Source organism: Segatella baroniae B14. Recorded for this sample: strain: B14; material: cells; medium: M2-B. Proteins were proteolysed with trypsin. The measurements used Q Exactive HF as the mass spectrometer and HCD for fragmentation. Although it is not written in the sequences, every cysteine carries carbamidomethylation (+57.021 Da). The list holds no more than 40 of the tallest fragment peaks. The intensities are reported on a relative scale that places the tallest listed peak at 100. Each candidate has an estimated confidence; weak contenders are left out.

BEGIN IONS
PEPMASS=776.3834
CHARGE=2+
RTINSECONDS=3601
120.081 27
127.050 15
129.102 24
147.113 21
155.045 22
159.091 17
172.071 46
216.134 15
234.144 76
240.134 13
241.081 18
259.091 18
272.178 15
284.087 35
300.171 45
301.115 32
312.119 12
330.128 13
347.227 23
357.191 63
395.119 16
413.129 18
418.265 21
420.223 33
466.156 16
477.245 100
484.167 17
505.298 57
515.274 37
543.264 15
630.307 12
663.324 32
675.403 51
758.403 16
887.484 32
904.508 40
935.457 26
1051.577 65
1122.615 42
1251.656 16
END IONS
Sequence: GNEEAFQTGISALSK 99%
Mods: none
Formula: C66H106N18O25
Precursor error: -3.5 ppm
Matched intensity: 61%
Cleavages seen: 11 of 14
Protein match: Na(+)-translocating NADH-quinone reductase subunit A (nqrA, D8DWC1)
Taxon: Segatella baroniae
Precursor neutral mass: 1550.752 Da
Peak annotations:
- 147.113: y1
- 234.144: y2
- 347.227: y3
- 418.265: y4
- 505.298: y5
- 675.403: y7
- 904.508: y9
- 1051.577: y10
- 1122.615: y11
- 1251.656: y12
- 172.071: b2
- 301.115: b3
- 129.102: y1-H2O
- 216.134: y2-H2O
- 887.484: y9-NH3
- 155.045: b2-NH3
- 284.087: b3-NH3
- 413.129: b4-NH3
- 484.167: b5-NH3
- 241.081: int(EE-H2O)
- 259.091: int(EE)
- 312.119: int(EEA-H2O)
- 330.128: int(EEA)
- 120.081: immonium F